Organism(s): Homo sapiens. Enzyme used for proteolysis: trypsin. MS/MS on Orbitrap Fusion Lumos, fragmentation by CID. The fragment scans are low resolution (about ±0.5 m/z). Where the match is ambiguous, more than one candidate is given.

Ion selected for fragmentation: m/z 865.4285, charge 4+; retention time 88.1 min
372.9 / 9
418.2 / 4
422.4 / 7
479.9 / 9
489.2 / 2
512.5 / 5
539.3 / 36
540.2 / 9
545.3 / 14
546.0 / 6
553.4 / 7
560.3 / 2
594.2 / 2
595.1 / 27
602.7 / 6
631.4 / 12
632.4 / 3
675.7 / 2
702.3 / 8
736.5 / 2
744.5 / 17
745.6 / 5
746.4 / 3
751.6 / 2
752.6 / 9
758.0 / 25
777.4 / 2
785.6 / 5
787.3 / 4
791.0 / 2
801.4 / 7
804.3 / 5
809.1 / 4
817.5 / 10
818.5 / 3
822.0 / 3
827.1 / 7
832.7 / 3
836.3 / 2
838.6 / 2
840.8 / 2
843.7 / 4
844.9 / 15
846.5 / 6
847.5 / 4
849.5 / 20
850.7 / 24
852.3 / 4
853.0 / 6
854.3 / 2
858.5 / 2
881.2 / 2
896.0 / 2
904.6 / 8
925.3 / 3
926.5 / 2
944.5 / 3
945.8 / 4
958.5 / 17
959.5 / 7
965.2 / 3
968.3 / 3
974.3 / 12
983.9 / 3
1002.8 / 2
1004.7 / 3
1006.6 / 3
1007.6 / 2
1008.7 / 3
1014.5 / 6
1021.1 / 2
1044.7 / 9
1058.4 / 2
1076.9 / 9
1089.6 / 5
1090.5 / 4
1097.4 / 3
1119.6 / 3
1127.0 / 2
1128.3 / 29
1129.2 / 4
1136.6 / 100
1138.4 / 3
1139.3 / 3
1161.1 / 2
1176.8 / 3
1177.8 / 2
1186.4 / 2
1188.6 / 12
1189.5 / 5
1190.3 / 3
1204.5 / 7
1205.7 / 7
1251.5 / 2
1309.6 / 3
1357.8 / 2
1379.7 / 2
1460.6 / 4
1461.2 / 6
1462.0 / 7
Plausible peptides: {"(+229.16)-SGDAAIVDMVPGK(+229.16)PM(+15.99)C(+45.99)VESFSDYPPLGR": "80%", "(+229.16)-SGDAAIVDM(+15.99)VPGK(+229.16)PMC(+45.99)VESFSDYPPLGR": "15%"}
Labelled peaks, taking the likeliest candidate: 539.3 y5; 702.3 y6; 817.5 y7; 904.6 y8; 758.0 y18^3; 489.2 b3; 560.3 b4; 631.4 b5; 744.5 b6; 372.9 b6^2; 958.5 b8; 479.9 b8^2; 1089.6 b9; 545.3 b9^2; 1188.6 b10; 595.1 b10^2; 850.7 b13^2; 1161.1 b18^2; 540.2 y5 13C; 632.4 b5 13C; 745.6 b6 13C; 818.5 y7 13C; 959.5 b8 13C; 1090.5 b9 13C; 1189.5 b10 13C